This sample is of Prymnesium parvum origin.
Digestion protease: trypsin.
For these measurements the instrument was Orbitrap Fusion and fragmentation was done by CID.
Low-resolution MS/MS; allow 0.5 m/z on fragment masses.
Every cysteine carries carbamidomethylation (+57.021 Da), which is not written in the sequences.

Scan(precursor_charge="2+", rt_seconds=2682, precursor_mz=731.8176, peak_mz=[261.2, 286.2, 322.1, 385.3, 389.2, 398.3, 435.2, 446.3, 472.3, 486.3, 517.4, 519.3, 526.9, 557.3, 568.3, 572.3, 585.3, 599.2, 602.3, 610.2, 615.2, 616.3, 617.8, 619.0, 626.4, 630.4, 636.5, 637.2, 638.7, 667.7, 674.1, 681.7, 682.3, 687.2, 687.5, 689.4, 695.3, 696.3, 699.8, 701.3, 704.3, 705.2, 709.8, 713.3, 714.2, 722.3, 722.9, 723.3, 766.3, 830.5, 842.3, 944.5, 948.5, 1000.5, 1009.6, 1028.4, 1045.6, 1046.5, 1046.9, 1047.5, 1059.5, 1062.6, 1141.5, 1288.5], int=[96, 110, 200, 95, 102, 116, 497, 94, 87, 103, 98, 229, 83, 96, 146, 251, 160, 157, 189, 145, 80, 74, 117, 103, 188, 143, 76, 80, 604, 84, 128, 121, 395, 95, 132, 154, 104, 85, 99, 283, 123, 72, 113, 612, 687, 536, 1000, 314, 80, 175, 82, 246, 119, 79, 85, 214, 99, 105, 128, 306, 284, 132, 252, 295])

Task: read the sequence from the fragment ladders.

The precursor has m/z 731.8176 and charge 2+, which gives a neutral mass of 1461.621 Da.

For the y series, read from the C-terminus and start from water plus a proton (19.018):
y2 322.1: +303.1 = a gap that could be F + R, or M(+15.99) + R
y3 435.2: +113.1 = L/I
y4 572.3: +137.1 = H
y5 701.3: +129.0 = E
y6 830.5: +129.2 = E
y7 944.5: +114.0 = N
y8 1059.5: +115.0 = D
Final y -> MH+: 403.1 = a gap that this step does not resolve

b ions in order from the N-terminus, measured from a proton (1.007):
b(n) 519.3: +518.3 = a gap that this step does not resolve
b(n) 1028.4: +509.1 = a gap that this step does not resolve
b(n) 1141.5: +113.1 = L/I
b(n) 1288.5: +147.0 = F
From the last b ion up to MH+ less water: 156.1 = R

Combined: [gap 403.1]DNEEHLFR. These steps give only the mass of each gap. I and L are not distinguished.

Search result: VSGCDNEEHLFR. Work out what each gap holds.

VSGC(+57.02) accounts for the 403.1 gap (calc. 403.153).
Calculated mass 1461.631 Da; observed 1461.621 Da.

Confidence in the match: 99%
Fragment annotation: 722.9 precursor-H2O^2+; 638.7 y10^2+; 435.2 y3; 682.3 y11^2+; 1288.5 b11; 1059.5 y8; 701.3 y5; 1141.5 b10; 572.3 y4; 944.5 y7; 519.3 b5; 1028.4 b9; 322.1 y2; 830.5 y6; 615.2 b6-H2O; 1000.5 a9